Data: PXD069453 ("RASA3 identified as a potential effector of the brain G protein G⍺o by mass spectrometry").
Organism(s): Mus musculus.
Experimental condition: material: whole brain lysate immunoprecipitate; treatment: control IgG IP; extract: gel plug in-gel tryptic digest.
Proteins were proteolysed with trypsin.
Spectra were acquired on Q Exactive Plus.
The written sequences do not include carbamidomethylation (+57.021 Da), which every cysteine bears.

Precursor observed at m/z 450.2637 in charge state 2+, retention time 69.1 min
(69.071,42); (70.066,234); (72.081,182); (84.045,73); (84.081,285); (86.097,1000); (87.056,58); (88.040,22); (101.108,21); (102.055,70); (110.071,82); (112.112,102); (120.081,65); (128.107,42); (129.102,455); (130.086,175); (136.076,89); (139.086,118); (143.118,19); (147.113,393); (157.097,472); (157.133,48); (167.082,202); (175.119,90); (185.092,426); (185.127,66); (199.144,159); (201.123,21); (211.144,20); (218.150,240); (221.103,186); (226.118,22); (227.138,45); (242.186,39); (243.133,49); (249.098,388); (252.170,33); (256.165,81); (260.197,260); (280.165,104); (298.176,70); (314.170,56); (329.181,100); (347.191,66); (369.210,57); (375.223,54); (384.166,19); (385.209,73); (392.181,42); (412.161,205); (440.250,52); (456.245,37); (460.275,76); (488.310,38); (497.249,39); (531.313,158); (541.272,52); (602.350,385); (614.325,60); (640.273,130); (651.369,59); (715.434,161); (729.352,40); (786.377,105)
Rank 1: SPLDQVLK
Confidence: 98%
PTMs: none
Molecular formula: C40H70N10O13
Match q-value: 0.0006
Protein match: PX domain-containing protein 1 (Pxdc1, Q8JZU6)
Protein positions: 130-137
Organism: Mus musculus
Residues the ladder does not order: S1-P2, D4-V6
Fragment annotation: L/I immonium 86.10, a2+ 157.10, y1-H2O+ 129.10, b2+ 185.09, y1+ 147.11, y5+ 602.35, K-NH3 immonium 84.08, y2+ 260.20, P immonium 70.07, b2-H2O+ 167.08, V immonium 72.08, y1-NH3+ 130.09, y6+ 715.43, b3-H2O+ 280.17, Q-NH3 immonium 84.05, b3+ 298.18, y2-H2O+ 242.19, int(LDQV) 456.25, D immonium 88.04, K immonium 101.11, int(PL) 211.14